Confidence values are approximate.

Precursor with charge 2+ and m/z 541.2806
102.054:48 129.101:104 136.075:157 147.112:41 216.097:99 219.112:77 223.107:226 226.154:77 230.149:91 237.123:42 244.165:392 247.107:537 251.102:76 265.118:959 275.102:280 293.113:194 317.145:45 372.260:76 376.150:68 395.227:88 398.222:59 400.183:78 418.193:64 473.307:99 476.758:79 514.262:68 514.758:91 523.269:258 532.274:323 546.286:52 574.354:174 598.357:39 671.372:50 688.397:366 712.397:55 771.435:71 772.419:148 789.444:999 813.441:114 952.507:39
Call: [Formyl]-TYTNTTKPK (60%); or T[Formyl]YTNTTKPK (30%)
The peaks do not settle the modification site.
Explained peaks under the best match: y7 (789.444) | a2 (265.118) | y2 (244.165) | y6 (688.397) | precursor-H2O(2+) (532.274) | b2-H2O (275.102) | b2 (293.113) | y5 (574.354) | Imm-Y (136.075) | y7-NH3 (772.419) | y1-H2O (129.101) | y4 (473.307) | int TN (216.097) | int TK (230.149) | y7(2+) (395.227) | y8(2+) (476.758) | y2-H2O (226.154) | y3 (372.260) | y7-H2O (771.435) | b3-H2O (376.150) | int TNTT (418.193) | y6-NH3 (671.372) | a1 (102.054) | int TNT (317.145) | y1 (147.112) | y8 (952.507)

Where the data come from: Conditions of this sample: organism: Saccharomyces cerevisiae. The digestion used trypsin. The spectra were recorded with HCD fragmentation.